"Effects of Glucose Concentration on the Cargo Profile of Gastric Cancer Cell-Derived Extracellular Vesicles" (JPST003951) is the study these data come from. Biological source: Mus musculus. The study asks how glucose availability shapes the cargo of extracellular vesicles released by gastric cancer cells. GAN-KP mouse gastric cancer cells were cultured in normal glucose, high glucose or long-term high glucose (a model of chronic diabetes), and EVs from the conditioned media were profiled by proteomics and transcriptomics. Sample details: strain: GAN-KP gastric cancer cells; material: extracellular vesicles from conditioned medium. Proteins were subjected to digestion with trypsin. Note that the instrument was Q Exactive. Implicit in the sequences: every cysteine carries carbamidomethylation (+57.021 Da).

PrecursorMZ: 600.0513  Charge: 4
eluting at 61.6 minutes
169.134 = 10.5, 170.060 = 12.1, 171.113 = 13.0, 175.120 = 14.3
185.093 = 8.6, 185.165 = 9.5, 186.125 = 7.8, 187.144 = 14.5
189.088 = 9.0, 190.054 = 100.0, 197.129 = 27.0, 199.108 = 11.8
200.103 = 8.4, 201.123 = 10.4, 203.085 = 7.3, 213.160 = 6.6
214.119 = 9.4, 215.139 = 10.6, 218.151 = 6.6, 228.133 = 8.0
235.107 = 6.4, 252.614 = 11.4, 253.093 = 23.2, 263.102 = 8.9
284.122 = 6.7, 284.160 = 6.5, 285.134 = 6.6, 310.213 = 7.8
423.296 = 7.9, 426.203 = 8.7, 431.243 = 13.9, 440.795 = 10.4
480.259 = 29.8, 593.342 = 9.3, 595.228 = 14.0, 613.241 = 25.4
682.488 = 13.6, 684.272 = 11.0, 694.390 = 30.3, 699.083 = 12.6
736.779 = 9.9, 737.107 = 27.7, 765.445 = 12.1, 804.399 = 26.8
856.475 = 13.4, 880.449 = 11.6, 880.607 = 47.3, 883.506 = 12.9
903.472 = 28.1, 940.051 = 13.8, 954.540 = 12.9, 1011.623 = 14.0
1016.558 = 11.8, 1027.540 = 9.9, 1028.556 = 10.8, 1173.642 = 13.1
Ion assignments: 431.24: y3, 804.40: y6, 903.47: y7, 1016.56: y8, 253.09: b2, 613.24: b5, 684.27: b6, 595.23: b5-H2O
Proposed peptides:
  HDLCSAAQENVGVIVEMIHFK - 90%
Molecular formula: C104H165N29O32S2
Precursor error: +6.0 ppm
Share of listed intensity explained: 18%
Bonds covered: 7 of 20
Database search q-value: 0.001
Protein's organism: Mus musculus
Order not shown by the fragments: H1-D2, L3-S5, A7-V13, E16-I18, H19-K21